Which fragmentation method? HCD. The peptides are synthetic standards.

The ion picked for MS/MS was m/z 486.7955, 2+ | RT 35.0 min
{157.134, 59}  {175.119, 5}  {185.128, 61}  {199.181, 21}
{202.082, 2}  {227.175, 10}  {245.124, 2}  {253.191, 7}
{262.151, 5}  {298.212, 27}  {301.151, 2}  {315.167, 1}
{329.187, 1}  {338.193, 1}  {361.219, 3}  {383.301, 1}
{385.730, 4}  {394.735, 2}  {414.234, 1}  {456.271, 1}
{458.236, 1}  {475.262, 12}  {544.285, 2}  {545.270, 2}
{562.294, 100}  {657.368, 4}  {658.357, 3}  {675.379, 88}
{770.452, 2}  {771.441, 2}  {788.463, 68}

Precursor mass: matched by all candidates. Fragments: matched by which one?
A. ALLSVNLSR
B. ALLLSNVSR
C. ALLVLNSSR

The answer is ALLLSNVSR, option B. The b and y ion matches total 8 for A, 11 for B and 8 for C.

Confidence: very strong
Peak assignments:
- y1, 175.119
- y2, 262.151
- y3, 361.219
- y4, 475.262
- y5, 562.294
- y6, 675.379
- y6(2+), 338.193
- y7, 788.463
- y7(2+), 394.735
- b2, 185.128
- b3, 298.212
- y2-17, 245.124
- y4-17, 458.236
- y5-18, 544.285
- y5-17, 545.270
- y6-18, 657.368
- y6-17, 658.357
- y6-18(2+), 329.187
- y7-18, 770.452
- y7-17, 771.441
- y7-18(2+), 385.730
- a2, 157.134
- internal LL-28, 199.181
- internal SN, 202.082
- internal LL, 227.175
- internal SNV, 301.151
- internal LSN, 315.167
- internal LSNV, 414.234